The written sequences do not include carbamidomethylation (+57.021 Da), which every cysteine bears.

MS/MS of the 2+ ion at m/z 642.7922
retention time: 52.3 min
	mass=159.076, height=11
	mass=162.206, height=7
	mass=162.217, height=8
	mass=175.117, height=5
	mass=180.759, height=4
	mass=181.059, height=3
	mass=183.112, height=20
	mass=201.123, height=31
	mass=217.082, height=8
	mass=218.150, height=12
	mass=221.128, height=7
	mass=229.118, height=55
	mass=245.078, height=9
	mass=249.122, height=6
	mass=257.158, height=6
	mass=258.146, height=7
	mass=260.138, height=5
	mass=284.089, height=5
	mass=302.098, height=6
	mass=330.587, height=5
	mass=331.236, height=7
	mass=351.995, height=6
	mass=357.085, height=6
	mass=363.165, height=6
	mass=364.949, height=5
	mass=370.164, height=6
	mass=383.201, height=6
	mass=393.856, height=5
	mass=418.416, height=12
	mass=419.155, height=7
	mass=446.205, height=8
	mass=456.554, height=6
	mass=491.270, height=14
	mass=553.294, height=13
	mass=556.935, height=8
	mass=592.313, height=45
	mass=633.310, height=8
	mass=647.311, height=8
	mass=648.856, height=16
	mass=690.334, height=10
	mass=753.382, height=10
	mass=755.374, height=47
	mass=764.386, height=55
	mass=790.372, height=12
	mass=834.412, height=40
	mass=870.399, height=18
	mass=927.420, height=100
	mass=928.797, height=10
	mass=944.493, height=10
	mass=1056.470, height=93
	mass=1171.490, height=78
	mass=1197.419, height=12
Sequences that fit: {"LDEGDYTCIAK": "99%"}
Modified residues: only the fixed ones
Bonds covered: 9 of 10
Protein: Neural cell adhesion molecule 1-like isoform X1 (LOC113058365, A0A6P6LBN2)
Residues: 274-284
Matched peaks:
ion	m/z
a2	201.123
int DE-CO	217.082
y2	218.150
b2	229.118
int DE	245.078
int DEG-H2O	284.089
int DEG	302.098
y3	331.236
int TCIA	446.205
y4	491.270
y5	592.313
y6	755.374
y7	870.399
y8	927.420
y9	1056.470
y10	1171.490

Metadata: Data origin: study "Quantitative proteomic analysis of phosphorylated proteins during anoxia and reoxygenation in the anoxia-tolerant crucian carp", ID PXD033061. This sample is of Carassius carassius origin. Sample conditions: material: brain; extract: phosphopeptides (TiO2 enrichment). Enzymatic digestion was performed using trypsin. Measured on Q Exactive.